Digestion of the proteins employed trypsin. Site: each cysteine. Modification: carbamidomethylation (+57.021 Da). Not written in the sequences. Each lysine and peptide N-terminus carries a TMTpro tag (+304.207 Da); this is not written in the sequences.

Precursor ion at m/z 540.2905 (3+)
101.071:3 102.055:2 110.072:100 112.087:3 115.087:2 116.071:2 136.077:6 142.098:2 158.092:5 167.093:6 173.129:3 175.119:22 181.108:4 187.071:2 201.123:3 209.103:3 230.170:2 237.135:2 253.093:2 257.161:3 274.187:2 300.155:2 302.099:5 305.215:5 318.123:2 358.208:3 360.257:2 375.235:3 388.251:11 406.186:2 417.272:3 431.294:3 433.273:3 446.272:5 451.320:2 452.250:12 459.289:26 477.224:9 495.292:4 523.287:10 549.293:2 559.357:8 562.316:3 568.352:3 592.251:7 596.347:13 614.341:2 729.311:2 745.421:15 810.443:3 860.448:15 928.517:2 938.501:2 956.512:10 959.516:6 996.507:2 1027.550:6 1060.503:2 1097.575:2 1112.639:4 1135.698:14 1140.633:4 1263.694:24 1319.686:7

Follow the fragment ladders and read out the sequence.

A neutral mass of 1617.850 Da follows from the precursor at m/z 540.2905 with charge 3+.

y ions, from the C-terminus, starting at water plus a proton (19.018):
y1 175.119: +156.101 = R
y2 274.187: +99.068 = V
y3 375.235: +101.048 = T
y4 446.272: +71.037 = A
y5 559.357: +113.085 = L/I
y(n) 745.421: +186.064 = a gap that fits W, or A + D, or E + G (order open)
y(n) 860.448: +115.027 = D
y(n) 959.516: +99.068 = V
Gap between the last y ion and the whole peptide (MH+): 659.34 = a gap of unknown composition

We read the b series from the N-terminus, starting from a proton (1.007):
b1 452.250: +451.243 = M(+15.99) with the terminal +304.21
b2 523.287: +71.037 = A
b(n) 1060.503: +537.216 = a gap of unknown composition

The complement of y 959.516 lies 137.06 from b 523.287: H

So far the sequence reads M(ox)AHVD[186.064 Da]LATVR, with masses in place of the unread parts. L = Leu or Ile.

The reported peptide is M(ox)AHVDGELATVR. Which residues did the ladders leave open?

186.064 = GE (calculated 186.064)
Its calculated mass is 1617.847 Da, and the precursor gives 1617.850.

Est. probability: 99%
Ions assigned:
  175.12 y1
  274.19 y2
  375.24 y3
  446.27 y4
  559.36 y5
  745.42 y7
  860.45 y8
  959.52 y9
  452.25 b1
  523.29 b2
  1060.50 b7
  158.09 y1-NH3
  257.16 y2-NH3
  358.21 y3-NH3
  459.29 b2-CH4SO
  596.35 b3-CH4SO
  810.44 b5-CH4SO
  996.51 b7-CH4SO
  495.29 a2
  173.13 int. TV-CO
  181.11 int. AH-CO
  187.07 int. GE
  201.12 int. TV
  209.10 int. AH
  237.14 int. HV
  300.16 int. GEL
  302.10 int. DGE
  102.06 imm. E
  110.07 imm. H
  112.09 imm. R-NH3
  305.22 whole tag